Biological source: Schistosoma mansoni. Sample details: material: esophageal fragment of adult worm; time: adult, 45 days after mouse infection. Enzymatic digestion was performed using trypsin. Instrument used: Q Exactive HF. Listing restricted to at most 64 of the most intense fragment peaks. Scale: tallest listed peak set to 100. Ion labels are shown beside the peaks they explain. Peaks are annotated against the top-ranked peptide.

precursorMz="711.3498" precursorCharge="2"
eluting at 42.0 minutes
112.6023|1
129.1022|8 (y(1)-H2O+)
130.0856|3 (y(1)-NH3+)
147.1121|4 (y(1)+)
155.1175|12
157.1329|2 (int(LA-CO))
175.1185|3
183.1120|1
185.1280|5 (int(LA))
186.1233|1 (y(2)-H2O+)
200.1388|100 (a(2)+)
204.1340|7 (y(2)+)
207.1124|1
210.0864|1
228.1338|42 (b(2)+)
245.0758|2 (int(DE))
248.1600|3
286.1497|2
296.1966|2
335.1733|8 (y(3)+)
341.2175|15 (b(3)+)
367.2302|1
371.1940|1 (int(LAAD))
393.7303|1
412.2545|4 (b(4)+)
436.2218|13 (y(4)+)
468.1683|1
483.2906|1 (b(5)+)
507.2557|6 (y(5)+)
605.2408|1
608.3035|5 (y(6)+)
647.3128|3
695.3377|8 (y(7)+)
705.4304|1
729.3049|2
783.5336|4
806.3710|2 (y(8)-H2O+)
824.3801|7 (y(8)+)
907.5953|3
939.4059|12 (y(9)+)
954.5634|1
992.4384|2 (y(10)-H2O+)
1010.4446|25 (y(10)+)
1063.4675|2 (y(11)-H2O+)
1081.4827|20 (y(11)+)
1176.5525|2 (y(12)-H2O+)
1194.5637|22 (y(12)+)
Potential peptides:
1) [Carbamidomethyl]-GILAADESTATMGK 65%
2) another sequence or form 35%